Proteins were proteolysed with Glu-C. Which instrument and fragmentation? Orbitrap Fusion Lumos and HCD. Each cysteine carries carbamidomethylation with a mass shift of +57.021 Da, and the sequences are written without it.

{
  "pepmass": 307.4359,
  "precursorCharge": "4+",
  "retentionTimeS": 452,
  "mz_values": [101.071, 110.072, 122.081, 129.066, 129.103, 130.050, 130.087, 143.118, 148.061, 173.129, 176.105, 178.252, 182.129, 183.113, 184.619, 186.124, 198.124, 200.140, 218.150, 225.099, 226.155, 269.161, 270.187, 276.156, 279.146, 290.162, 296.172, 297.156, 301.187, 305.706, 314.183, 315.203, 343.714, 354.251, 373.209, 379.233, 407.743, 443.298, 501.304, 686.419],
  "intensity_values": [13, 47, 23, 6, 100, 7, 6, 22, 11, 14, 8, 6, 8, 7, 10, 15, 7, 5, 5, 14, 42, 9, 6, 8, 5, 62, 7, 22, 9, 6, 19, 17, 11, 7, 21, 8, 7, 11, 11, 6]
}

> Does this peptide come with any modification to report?
Negative.

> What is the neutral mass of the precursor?
Evaluating 4 × (m/z − 1.00728) gives 1225.714 Da.

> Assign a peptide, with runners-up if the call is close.
KANVGAGKKPKE [0.99]

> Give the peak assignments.
130.050 is y1-H2O, 148.061 is y1, 182.129 is b2-H2O, 183.113 is b2-NH3, 198.124 is b4-H2O 2+, 200.140 is b2, 276.156 is y2, 296.172 is b3-H2O, 297.156 is b3-NH3, 314.183 is b3, 315.203 is y5 2+, 343.714 is y6 2+, 354.251 is KKP internal, 373.209 is y3, 379.233 is y7 2+, 407.743 is y8 2+, 501.304 is y4, 686.419 is y6

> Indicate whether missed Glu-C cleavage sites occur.
None.